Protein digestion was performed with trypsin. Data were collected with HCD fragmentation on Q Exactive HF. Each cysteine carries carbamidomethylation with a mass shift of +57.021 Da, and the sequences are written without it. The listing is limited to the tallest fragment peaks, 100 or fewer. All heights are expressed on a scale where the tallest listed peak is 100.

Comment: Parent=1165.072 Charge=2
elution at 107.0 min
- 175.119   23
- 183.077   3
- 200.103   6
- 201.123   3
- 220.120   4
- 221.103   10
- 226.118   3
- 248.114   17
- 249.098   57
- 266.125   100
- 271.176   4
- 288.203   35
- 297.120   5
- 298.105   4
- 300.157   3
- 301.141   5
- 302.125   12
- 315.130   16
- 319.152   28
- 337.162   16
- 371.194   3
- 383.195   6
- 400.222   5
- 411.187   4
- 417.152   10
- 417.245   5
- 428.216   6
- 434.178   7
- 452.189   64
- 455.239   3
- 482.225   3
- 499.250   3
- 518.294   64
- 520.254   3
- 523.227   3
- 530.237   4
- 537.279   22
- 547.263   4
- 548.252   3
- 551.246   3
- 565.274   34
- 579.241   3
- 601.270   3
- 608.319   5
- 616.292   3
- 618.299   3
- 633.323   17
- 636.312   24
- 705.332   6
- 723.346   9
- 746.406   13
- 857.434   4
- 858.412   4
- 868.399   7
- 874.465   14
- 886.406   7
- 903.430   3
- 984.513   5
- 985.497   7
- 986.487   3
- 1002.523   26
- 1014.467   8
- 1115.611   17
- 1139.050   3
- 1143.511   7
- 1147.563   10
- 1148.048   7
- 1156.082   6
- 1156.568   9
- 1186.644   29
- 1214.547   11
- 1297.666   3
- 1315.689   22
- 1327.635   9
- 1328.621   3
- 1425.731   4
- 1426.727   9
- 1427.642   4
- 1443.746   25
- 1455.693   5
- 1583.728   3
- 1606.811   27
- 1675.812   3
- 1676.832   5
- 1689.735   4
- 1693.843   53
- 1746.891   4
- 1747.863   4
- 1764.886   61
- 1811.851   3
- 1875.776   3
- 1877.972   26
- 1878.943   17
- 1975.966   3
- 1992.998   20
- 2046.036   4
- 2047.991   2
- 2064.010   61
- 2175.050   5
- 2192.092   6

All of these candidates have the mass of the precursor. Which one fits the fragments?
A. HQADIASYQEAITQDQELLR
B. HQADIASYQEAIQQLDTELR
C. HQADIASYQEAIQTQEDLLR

HQADIASYQEAIQQLDTELR, listed as B.

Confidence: confident, 99%
Marked peaks:
266.125 → b2
452.189 → b4
518.294 → y4
2064.010 → y18
1764.886 → y15
249.098 → b2-NH3
1693.843 → y14
288.203 → y2
565.274 → b5
1186.644 → y10
319.152 → b3-H2O
1606.811 → y13
1877.972 → y16
1002.523 → y8
1443.746 → y12
636.312 → b6
175.119 → y1
537.279 → a5
1315.689 → y11
1992.998 → y17
1115.611 → y9
248.114 → b2-H2O
633.323 → y5
315.130 → internal-QAD
337.162 → b3
874.465 → y7
746.406 → y6
1214.547 → b11
1426.727 → y12-NH3
1156.568 → prec-NH3^2
1327.635 → b12
723.346 → b7
1014.467 → b9
434.178 → b4-H2O
985.497 → y8-NH3
886.406 → b8
1143.511 → b10
868.399 → b8-H2O
2192.092 → y19
428.216 → internal-QADI
705.332 → b7-H2O
1156.082 → prec-H2O^2
200.103 → internal-QA
608.319 → a6
984.513 → y8-H2O
2175.050 → y19-NH3
417.245 → y3
1455.693 → b13
400.222 → y3-NH3
1747.863 → y15-NH3
271.176 → y2-NH3
858.412 → a8
2046.036 → y18-H2O
857.434 → y7-NH3
1425.731 → y12-H2O
547.263 → b5-H2O
548.252 → b5-NH3
300.157 → internal-ADI
1975.966 → y17-NH3
616.292 → y5-NH3
1297.666 → y11-H2O
371.194 → internal-ADIA
1811.851 → b16
618.299 → b6-H2O